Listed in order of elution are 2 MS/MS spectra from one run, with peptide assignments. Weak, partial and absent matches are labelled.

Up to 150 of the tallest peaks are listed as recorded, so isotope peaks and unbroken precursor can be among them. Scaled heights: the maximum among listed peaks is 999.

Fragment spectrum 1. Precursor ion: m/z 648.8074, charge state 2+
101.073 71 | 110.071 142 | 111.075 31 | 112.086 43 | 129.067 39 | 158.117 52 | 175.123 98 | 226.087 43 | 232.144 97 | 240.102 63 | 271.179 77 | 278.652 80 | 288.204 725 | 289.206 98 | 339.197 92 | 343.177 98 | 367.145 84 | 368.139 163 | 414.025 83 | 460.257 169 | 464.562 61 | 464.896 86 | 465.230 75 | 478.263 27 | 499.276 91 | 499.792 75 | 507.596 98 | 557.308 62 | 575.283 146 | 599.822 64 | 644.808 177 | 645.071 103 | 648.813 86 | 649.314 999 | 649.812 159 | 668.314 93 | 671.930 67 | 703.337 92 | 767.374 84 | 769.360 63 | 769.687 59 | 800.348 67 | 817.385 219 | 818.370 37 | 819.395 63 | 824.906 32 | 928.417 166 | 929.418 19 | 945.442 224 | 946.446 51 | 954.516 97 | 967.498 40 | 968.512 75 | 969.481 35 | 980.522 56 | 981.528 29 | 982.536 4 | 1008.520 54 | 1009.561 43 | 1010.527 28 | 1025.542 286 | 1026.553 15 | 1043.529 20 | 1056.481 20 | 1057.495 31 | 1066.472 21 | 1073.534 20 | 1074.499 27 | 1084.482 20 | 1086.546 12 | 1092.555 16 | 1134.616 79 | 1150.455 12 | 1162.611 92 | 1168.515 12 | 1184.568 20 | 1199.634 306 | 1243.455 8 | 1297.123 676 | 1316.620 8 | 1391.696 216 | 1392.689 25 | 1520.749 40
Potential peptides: not identified
Neutral mass: 1295.600 Da

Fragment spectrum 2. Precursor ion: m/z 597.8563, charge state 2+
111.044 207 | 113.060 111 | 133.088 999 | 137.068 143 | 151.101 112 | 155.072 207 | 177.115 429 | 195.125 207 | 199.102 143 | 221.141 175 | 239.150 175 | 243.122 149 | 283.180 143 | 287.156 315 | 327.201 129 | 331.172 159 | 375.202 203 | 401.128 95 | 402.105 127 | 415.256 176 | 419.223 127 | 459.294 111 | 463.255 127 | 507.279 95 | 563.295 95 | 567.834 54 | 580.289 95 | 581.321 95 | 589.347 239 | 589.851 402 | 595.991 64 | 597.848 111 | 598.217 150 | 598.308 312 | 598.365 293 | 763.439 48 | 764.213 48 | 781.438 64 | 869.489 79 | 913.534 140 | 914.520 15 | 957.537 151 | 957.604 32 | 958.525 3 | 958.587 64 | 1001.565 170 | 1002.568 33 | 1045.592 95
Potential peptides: unknown
Neutral mass: 1193.698 Da

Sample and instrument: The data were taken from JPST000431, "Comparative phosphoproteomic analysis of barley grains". Experimental condition: organism: Hordeum vulgare; material: seed embryo; extract: phosphopeptide enrichment (HAMMOC). The peptides result from digestion with trypsin. Tandem mass spectra were obtained on TripleTOF 5600.